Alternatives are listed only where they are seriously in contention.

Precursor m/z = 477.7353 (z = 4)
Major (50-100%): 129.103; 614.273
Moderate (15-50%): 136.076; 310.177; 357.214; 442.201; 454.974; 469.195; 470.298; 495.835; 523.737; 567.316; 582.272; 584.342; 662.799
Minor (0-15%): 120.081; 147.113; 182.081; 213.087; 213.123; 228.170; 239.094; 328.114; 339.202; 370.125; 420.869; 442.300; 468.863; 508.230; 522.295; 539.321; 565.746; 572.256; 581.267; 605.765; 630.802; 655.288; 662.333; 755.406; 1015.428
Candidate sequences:
1) KVEINPPDDM[Oxidation]EWKKY [confident]
PTMs: oxidation on M10 | Calculated monoisotopic mass: 1906.9135 Da | Precursor error: -0.7 ppm | Intensity explained: 61% | From protein: Protein SGT1 homolog (SUGT1, Q9Y2Z0) | Position in protein: 351-365 | Species: Homo sapiens | Neutral mass: 1906.912 Da | Order not fixed by the main ion series: K1-V2, D9-K13
Peak assignments: 136.08 is immonium Y, 182.08 is y1, 213.09 is internal PD, 228.17 is b2, 310.18 is y2, 328.11 is internal PDD, 339.20 is b3-H2O, 357.21 is b3, 442.20 is y10+++, 442.30 is a4, 470.30 is b4, 508.23 is y7++, 565.75 is y8++, 567.32 is b5-NH3, 582.27 is y9-CH4SO++, 584.34 is b5, 605.77 is y9-NH3++, 614.27 is y9++, 630.80 is y10-CH4SO++, 662.80 is y10++

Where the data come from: Biological source: Homo sapiens. These are HCD spectra.